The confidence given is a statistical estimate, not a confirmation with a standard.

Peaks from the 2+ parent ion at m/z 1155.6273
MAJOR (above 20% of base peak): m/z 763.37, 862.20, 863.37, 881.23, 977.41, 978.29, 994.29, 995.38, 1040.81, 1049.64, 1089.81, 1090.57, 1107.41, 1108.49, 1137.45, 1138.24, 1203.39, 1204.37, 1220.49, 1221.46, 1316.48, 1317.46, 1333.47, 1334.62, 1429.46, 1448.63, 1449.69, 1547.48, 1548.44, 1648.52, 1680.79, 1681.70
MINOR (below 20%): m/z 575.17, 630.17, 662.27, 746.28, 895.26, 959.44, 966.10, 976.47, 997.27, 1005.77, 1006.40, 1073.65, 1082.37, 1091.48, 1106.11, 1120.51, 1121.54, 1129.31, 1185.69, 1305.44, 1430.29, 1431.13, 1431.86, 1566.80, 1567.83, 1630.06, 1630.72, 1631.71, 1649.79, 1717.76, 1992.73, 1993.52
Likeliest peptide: VISGGTDNHLLLLDVTSSGLNGK (near certain, 99%)
Elemental formula: C99H168N28O35; Theoretical neutral mass: 2309.2227 Da; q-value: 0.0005; Species: Trichococcus patagoniensis
Identified fragments: y6 575.17; b7 630.17; y7 662.27; y8-NH3 746.28; y8 763.37; y9 862.20; b9 881.23; y10-H2O 959.44; b10-H2O 976.47; y10 977.41; y10 isotope 978.29; b10 994.29; b10 isotope 995.38; y20++ 1005.77; y21++ 1049.64; b22++ 1082.37; y11 1090.57; y11 isotope 1091.48; y22++ 1106.11; b11 1107.41; b11 isotope 1108.49; y12 1203.39; y12 isotope 1204.37; b12 1220.49; b12 isotope 1221.46; y13 1316.48; y13 isotope 1317.46; b13 1333.47; y14 1429.46; y14 isotope 1430.29; b14 1448.63; b14 isotope 1449.69; b15 1547.48; b15 isotope 1548.44; y15 1566.80; y15 isotope 1567.83; b16-H2O 1630.72; b16-NH3 1631.71; b16 1648.52; y16 1680.79; y16 isotope 1681.70; b17-H2O 1717.76; b20 or y20-H2O 1992.73

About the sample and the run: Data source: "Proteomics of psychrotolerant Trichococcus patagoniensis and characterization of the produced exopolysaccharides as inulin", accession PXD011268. Source organism: Trichococcus patagoniensis. Cleaved with trypsin. MS2 spectra: CID, acquired on LTQ Orbitrap. Fragment tolerance: 0.5 m/z.